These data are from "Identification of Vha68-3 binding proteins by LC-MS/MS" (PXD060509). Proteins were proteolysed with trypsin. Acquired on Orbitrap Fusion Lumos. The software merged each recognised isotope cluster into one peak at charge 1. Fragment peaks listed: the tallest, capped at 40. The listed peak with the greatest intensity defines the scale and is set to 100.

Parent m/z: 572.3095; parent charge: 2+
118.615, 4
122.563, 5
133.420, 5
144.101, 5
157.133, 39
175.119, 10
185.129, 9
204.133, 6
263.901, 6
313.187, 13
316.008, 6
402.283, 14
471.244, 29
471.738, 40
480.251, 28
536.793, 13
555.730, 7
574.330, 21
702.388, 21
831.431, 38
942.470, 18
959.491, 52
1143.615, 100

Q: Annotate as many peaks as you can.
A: 157.133 a2; 175.119 y1; 185.129 b2; 313.187 b3; 402.283 y3; 471.244 y8-H2O++; 471.738 y8-NH3++; 480.251 y8++; 536.793 y9++; 574.330 y5; 702.388 y6; 831.431 y7; 942.470 y8-NH3; 959.491 y8; 1143.615 p

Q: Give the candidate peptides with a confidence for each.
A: AIQEQGDKVR - very high

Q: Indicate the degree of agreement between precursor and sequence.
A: Expected m/z 572.3095; deviation +0.1 ppm.